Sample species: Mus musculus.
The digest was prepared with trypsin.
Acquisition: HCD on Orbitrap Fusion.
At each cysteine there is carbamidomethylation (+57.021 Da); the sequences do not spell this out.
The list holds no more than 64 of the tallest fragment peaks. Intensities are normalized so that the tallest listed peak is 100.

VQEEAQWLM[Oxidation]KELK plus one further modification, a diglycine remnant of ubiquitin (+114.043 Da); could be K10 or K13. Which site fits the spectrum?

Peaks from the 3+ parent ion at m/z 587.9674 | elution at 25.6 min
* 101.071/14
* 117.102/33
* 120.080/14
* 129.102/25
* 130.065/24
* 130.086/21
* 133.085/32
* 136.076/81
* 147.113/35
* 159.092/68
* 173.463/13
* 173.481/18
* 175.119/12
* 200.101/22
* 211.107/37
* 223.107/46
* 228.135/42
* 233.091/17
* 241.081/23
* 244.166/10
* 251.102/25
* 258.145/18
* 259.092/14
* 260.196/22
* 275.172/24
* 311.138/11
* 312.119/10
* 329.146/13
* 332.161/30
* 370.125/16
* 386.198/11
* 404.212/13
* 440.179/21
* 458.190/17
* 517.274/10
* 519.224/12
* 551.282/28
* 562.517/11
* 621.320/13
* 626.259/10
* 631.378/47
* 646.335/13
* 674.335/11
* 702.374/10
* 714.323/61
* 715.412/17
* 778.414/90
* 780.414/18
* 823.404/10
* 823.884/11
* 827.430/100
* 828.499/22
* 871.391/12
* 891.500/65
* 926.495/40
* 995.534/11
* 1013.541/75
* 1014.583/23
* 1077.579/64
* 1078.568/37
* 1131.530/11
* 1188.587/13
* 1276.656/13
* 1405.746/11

K10 bears the modification, and the peptide is VQEEAQWLM[Oxidation]K[GG]ELK. A fit to y1 at 147.113 and y2 at 260.196 is obtained with K10 and not with K13.

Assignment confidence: 0.99
Fragment matches:
101.07,Imm-Q
129.10,y1-18
130.09,y1-17
147.11,y1
159.09,Imm-W
211.11,b2-17
228.14,b2
260.20,y2
329.15,int EAQ
458.19,int QEEA
519.22,int M[Oxidation]K[GG]E
631.38,y4
778.41,y5
823.40,y12-17(2+)
871.39,b7
891.50,y6
1077.58,y7
1131.53,b9
1276.66,y9